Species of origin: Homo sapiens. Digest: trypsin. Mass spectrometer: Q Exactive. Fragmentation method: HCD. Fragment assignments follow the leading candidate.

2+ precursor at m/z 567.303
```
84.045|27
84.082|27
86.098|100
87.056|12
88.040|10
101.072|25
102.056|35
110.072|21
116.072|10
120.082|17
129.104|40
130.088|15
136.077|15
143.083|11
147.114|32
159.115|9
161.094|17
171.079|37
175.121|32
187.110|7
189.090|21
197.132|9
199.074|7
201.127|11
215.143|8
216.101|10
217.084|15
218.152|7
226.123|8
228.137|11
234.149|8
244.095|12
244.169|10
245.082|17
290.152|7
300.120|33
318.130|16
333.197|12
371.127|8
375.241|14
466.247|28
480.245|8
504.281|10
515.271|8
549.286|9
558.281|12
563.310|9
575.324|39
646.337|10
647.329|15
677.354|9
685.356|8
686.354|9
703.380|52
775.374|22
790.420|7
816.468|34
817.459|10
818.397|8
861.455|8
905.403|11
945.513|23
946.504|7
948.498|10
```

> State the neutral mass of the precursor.
It comes to 1132.591 Da, via (m/z − 1.00728) × 2.

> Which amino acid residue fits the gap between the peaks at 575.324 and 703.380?
Subtraction gives 128.056, which matches the residue mass of glutamine (Q) (128.059).

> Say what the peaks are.
175.12 y1 +R, 375.24 y3 +LS, 504.28 y4 +E, 575.32 y5 +A, 703.38 y6 +Q, 816.47 y7 +L, 945.51 y8 +E, 189.09 b2 +ST, 318.13 b3 +E, 686.35 y6-17, 515.27 y9-17(2+), 171.08 b2-18, 300.12 b3-18, 161.09 a2, 201.13 int LS, 84.05 imm E-18, 86.10 imm L/I, 101.07 imm Q, 102.06 imm E

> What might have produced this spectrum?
{"STELQAELSR": "99%"}